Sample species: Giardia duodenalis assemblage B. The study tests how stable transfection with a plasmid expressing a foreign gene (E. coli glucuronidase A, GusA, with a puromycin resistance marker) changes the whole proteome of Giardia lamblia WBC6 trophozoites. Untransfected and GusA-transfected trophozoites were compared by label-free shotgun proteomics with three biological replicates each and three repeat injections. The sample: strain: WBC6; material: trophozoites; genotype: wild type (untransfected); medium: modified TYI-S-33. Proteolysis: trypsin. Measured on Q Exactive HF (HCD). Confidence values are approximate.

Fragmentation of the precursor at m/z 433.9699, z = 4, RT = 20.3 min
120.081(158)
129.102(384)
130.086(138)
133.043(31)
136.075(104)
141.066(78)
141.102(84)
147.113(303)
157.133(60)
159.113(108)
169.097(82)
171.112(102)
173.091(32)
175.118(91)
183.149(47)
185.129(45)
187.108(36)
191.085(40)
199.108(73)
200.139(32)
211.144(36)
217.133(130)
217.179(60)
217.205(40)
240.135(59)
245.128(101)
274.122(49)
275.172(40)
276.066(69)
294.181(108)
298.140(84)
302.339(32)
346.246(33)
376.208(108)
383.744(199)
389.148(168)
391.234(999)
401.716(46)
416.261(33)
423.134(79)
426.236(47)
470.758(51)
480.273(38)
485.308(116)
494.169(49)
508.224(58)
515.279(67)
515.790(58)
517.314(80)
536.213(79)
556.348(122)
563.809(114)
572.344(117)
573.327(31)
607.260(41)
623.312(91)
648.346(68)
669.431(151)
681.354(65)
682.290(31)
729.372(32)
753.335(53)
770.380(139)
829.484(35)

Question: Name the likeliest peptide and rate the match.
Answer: {"IC[Carbamidomethyl]DFAPAEEKPEAKK": "high, 99%"}

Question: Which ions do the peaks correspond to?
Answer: 129.10 y1-H2O, 147.11 y1, 389.15 b3, 120.08 imm F, 130.09 y1-NH3, 572.34 y5, 563.81 y10++, 376.21 y10+++, 298.14 int(PAE), 536.21 b4, 423.13 int(C[Carbamidomethyl]DF), 515.28 y9++, 240.14 int(APA), 508.22 a4, 470.76 y8-H2O++, 274.12 b2, 494.17 int(C[Carbamidomethyl]DFA), 426.24 int(KPEA), 607.26 b5, 829.48 y7, 346.25 y3, 133.04 imm C(cam)

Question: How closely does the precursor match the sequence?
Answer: Theoretical m/z 433.9698; mass error +0.2 ppm.